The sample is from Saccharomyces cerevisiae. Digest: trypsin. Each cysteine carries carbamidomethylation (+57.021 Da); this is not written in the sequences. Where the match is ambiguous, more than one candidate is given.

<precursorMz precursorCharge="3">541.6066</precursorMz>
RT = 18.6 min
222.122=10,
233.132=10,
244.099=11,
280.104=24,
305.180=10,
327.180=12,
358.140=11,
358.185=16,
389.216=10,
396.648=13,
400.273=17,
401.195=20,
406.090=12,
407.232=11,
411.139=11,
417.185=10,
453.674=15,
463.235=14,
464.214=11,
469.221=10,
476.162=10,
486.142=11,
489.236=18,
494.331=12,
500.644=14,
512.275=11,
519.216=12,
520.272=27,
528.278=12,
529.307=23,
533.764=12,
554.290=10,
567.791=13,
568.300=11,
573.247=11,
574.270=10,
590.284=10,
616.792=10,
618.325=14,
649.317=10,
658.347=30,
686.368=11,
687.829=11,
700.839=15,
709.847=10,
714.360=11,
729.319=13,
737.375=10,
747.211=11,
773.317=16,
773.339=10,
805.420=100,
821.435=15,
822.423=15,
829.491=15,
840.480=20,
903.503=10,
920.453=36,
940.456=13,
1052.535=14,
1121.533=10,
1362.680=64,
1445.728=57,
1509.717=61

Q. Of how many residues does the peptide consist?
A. 13 residues long.

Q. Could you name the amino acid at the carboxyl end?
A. Lysine, K.

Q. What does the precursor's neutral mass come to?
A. The calculation (m/z − 1.00728) × 3 returns 1621.798 Da.

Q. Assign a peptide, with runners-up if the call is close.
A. IM[+15.9949]IDLTDFEERPK (almost certain, 99%)

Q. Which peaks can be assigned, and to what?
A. 233.132 a2+; 489.236 b4+; 512.275 y4-NH3+; 520.272 parent-CH4SO+++; 529.307 y4+; 567.791 y9++; 616.792 y10-NH3++; 658.347 y5+; 805.420 y6+; 920.453 y7+; 1362.680 y11+; 1445.728 y12-CH4SO+; 1509.717 y12+

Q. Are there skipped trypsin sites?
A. Missed sites: 0.

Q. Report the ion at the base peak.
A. Ion y6+ is the peak at m/z 805.420: the last 6 residues (FEERPK), charge 1+.